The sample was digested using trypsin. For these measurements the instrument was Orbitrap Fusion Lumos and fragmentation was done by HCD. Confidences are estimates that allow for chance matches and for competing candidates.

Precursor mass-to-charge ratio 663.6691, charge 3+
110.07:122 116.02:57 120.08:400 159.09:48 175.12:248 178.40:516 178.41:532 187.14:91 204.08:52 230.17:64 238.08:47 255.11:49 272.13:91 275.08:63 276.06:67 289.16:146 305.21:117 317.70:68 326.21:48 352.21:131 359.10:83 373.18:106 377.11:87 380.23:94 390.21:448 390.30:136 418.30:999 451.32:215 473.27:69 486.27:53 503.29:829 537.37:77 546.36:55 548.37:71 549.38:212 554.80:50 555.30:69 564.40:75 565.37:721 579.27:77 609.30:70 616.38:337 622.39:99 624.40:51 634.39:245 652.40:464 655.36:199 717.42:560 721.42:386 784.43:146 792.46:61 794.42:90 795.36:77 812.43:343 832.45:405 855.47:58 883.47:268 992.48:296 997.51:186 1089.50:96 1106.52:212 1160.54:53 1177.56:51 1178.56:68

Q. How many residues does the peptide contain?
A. Its length is 14 residues.

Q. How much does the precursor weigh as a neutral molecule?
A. By the relation M = (m/z − 1.00728) × 3, M is 1987.985 Da.

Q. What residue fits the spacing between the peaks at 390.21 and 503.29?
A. The residue mass of leucine or isoleucine (L/I) is 113.08, which matches the gap of 113.08.

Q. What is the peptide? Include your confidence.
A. [TMTpro]-LFSC[Carbamidomethyl]ANC[Carbamidomethyl]DTILTNR, probability 99%

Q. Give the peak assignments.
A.
418.30 b1
503.29 y4
565.37 b2
717.42 y6
652.40 b3
390.21 y3
832.45 y7
120.08 Imm-F
812.43 b4
616.38 y5
992.48 y8
883.47 b5
175.12 y1
634.39 b3-H2O
1106.52 y9
997.51 b6
784.43 a4
289.16 y2
390.30 a1
305.21 tag ion
373.18 y3-NH3
1089.50 y9-NH3
272.13 y2-NH3
794.42 b4-H2O
377.11 C[Carbamidomethyl]DT internal
359.10 C[Carbamidomethyl]DT-H2O internal
537.37 a2
1178.56 y10 13C
276.06 C[Carbamidomethyl]D internal
275.08 NC[Carbamidomethyl] internal
855.47 a5
1160.54 y10-NH3
486.27 y4-NH3
1177.56 y10
624.40 a3

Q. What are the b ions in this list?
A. b1, b2, b3, b4, b5 and b6.